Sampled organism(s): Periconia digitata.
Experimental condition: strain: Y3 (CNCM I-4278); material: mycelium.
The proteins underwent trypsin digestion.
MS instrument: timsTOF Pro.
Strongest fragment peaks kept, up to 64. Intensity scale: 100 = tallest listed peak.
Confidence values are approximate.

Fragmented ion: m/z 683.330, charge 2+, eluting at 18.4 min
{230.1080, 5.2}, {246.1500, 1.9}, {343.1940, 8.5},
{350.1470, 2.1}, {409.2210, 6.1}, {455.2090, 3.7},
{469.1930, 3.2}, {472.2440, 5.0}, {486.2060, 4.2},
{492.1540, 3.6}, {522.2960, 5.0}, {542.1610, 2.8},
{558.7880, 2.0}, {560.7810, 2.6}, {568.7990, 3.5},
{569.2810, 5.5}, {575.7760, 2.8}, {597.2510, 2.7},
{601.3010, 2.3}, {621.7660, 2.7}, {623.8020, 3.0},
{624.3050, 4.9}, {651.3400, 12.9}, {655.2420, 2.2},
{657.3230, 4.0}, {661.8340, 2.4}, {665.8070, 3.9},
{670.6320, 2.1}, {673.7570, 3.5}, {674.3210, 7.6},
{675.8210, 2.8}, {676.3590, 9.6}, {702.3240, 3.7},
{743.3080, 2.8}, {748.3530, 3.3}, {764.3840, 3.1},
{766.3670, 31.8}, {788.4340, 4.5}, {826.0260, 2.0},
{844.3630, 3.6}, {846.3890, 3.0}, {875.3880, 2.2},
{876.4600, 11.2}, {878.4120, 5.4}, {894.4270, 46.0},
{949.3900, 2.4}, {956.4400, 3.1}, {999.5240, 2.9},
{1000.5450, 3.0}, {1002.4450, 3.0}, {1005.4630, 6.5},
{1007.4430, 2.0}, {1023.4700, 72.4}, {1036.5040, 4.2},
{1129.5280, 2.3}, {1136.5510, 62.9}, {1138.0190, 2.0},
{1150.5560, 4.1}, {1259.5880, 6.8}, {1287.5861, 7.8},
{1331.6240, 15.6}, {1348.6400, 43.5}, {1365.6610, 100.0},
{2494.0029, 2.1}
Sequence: TQLEQDEIYAR
Match probability: 0.99
Calculated monoisotopic mass: 1364.6572 Da; Bond coverage: 8 of 10; Species: Periconia digitata; Measured neutral mass: 1364.645 Da; Residues whose order the peaks leave open: T1-Q2, A10-R11
Peak labels: [(1365.6610, "precursor"), (1023.4700, "y8"), (1136.5510, "y9"), (894.4270, "y7"), (766.3670, "y6"), (651.3400, "y5"), (343.1940, "b3"), (674.3210, "precursor-H2O++"), (1005.4630, "y8-H2O"), (409.2210, "y3"), (230.1080, "b2"), (522.2960, "y4"), (472.2440, "b4"), (624.3050, "y10-NH3++"), (455.2090, "b4-NH3"), (844.3630, "b7"), (748.3530, "y6-H2O"), (623.8020, "y10-H2O++"), (246.1500, "y2")]